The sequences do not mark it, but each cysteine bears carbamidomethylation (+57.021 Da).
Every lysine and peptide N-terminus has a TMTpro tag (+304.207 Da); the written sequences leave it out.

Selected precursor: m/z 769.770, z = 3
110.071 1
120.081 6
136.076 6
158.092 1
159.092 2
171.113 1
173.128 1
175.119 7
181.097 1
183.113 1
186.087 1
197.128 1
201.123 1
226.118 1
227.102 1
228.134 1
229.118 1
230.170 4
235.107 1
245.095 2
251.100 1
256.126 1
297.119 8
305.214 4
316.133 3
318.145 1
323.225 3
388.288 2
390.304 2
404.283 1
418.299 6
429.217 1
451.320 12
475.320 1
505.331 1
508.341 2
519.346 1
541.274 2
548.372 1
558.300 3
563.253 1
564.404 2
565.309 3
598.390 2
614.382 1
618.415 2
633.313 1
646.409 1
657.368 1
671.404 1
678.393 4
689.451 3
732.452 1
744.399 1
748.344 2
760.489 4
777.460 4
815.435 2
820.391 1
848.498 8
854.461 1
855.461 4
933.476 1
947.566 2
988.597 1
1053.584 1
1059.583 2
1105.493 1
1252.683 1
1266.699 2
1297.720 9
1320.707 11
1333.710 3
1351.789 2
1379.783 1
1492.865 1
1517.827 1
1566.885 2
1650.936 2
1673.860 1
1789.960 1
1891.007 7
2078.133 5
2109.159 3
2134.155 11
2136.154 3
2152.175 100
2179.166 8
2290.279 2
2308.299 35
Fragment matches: 158.09 (y1-NH3) | 175.12 (y1) | 305.21 (cleaved tag) | 390.30 (a1) | 418.30 (b1) | 519.35 (b2) | 541.27 (y5-NH3) | 558.30 (y5) | 618.42 (b3) | 657.37 (y6) | 689.45 (b4) | 744.40 (y7) | 760.49 (b5) | 815.44 (y8) | 1266.70 (b10) | 1297.72 (y13) | 1351.79 (a11) | 1379.78 (b11) | 1492.87 (b12) | 1650.94 (b14)
Match: ITVAALDAANLLASVPASQR and a sodium ion in place of a proton (+21.982 Da), position not fixed by the fragments 0.40
Neutral mass: 2306.288 Da

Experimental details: Material from Mus musculus was analysed. Experimental condition: material: chondrocytes; extract: total protein (unenriched); fraction: 07. The sample was digested using trypsin. MS instrument: Orbitrap Fusion Lumos.